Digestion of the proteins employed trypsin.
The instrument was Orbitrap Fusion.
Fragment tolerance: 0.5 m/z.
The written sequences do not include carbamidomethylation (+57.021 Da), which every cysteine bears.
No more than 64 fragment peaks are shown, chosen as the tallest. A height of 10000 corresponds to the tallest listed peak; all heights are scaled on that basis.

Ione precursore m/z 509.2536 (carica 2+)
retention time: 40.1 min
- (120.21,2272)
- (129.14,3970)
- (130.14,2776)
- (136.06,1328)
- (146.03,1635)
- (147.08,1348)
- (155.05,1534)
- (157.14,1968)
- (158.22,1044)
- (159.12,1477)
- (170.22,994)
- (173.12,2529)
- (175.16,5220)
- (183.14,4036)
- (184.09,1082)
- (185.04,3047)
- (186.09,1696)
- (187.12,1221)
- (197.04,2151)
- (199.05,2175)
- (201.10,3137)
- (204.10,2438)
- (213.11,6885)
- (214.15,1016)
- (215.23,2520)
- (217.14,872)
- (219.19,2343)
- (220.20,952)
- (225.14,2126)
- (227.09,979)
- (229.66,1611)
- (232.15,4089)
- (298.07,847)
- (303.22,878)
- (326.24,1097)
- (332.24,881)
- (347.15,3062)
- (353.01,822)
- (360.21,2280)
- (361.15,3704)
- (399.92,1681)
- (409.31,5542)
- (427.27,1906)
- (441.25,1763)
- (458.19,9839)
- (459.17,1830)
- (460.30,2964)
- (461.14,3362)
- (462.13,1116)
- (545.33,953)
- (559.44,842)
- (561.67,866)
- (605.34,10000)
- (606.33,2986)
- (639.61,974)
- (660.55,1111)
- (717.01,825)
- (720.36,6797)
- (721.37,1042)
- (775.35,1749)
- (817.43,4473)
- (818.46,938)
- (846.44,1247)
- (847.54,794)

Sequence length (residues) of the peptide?
Its length is 9 residues.

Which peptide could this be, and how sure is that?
{"LSPDFPGER": "99%"}

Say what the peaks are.
605.34	y5
458.19	y4
720.36	y6
409.31	y7(2+)
175.16	y1
817.43	y7
183.14	b2-H2O
361.15	y3
201.10	b2
606.33	y5 13C
173.12	a2
120.21	immonium F
157.14	y1-H2O
459.17	y4 13C
441.25	y4-NH3
229.66	y4(2+)
721.37	y6 13C
818.46	y7 13C
303.22	y5(2+)
298.07	b3

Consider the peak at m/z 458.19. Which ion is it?
The peak at m/z 458.19 belongs to y4, i.e. the last 4 residues (PGER), charge 1+.

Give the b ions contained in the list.
b2 and b3.

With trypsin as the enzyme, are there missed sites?
The peptide contains none.

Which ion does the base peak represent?
m/z: 605.34 | Ion: y5 | Description: the last 5 residues (FPGER), charge 1+